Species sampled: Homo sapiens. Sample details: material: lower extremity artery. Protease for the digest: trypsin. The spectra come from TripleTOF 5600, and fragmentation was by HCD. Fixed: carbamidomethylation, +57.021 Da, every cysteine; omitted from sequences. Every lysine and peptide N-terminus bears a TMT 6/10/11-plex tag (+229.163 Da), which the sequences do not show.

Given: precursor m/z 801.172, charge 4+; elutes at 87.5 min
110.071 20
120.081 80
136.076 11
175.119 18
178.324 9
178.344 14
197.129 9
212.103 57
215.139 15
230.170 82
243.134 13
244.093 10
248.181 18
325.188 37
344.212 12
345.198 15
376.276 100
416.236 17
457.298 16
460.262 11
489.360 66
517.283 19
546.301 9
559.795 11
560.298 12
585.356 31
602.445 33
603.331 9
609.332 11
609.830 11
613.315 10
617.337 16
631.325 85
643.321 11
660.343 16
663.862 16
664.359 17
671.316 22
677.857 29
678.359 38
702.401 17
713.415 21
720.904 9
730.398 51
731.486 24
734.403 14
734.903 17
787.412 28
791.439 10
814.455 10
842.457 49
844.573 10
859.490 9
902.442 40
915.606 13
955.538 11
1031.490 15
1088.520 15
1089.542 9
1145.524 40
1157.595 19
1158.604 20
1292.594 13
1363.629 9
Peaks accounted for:
376.276,y1 +K
489.360,y2 +L
602.445,y3 +L
731.486,y4 +E
844.573,y5 +L
915.606,y6 +A
955.538,y15(2+)
345.198,b1 +D
416.236,b2 +A
517.283,b3 +T
631.325,b4 +N
730.398,b5 +V
787.412,b6 +G
902.442,b7 +D
1031.490,b8 +E
1088.520,b9 +G
1145.524,b10 +G
1292.594,b11 +F
1363.629,b12 +A
613.315,b4-H2O
603.331,a4
702.401,a5
212.103,PN internal
215.139,LE-CO internal
243.134,LE internal
244.093,EN internal
325.188,PNI internal
120.081,imm(F)
230.170,intact tag
Peptide candidates: {"DATNVGDEGGFAPNILENNEALELLK": "99%"}
Chemical formula: C134[13C]8H227N33[15N]2O48; Share of listed intensity explained: 62%; Bonds covered: 18 of 25; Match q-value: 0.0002; Protein match: Beta-enolase (ENO3, P13929); Residues: 203-228; Precursor neutral mass: 3200.659 Da; Order not shown by the fragments: P13-E20